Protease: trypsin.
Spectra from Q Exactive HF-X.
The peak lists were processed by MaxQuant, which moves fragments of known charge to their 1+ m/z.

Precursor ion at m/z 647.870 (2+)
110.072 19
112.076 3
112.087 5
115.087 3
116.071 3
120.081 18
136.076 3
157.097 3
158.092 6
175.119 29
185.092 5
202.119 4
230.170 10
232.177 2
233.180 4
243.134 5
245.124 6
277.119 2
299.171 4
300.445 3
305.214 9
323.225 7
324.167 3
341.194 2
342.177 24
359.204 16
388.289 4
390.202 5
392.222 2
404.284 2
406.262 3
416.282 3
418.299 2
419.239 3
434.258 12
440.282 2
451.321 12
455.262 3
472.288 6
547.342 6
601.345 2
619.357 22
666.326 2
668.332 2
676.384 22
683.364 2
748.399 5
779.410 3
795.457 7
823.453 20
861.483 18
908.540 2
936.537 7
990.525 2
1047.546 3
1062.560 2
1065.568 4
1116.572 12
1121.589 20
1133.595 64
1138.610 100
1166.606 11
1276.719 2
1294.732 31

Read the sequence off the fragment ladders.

Since the precursor at m/z 647.870 has charge 2+, its neutral mass is 1293.725 Da.

y series from the C-terminal end, starting value H2O + H+ (19.018):
y1 175.119: +156.101 = R
y3 359.204: +184.085 = maybe P + S; order not shown
y4 472.288: +113.084 = L/I
y5 619.357: +147.069 = F
y6 748.399: +129.042 = E
y7 861.483: +113.084 = L/I
Remaining mass between the last y ion and MH+: 433.25 = E with the terminal +304.21

b series, N-terminal residue first, counted from a proton (1.007):
b1 434.258: +433.251 = E with the terminal +304.21
b2 547.342: +113.084 = L/I
b3 676.384: +129.042 = E
b4 823.453: +147.069 = F
b5 936.537: +113.084 = L/I
What is left from the last b ion to MH+ less water: 340.19 = a gap of unknown composition

Combined: (tmtpro)-ELEFL[gap 184.085]R. These steps give only the mass of each gap. I and L are not distinguished.

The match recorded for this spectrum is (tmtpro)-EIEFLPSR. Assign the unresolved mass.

The gap of 184.085 is PS, calculated 184.085.
Calculated mass 1293.725 Da; observed 1293.725 Da.

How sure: 0.99
Matched peaks: 175.119 -> y1, 359.204 -> y3, 472.288 -> y4, 619.357 -> y5, 748.399 -> y6, 861.483 -> y7, 434.258 -> b1, 547.342 -> b2, 676.384 -> b3, 823.453 -> b4, 936.537 -> b5, 158.092 -> y1-NH3, 245.124 -> y2-NH3, 341.194 -> y3-H2O, 342.177 -> y3-NH3, 455.262 -> y4-NH3, 601.345 -> y5-H2O, 406.262 -> a1, 795.457 -> a4, 908.540 -> a5, 1294.732 -> precursor, 390.202 -> int IEF, 112.087 -> Imm-R-NH3, 120.081 -> Imm-F, 305.214 -> cleaved tag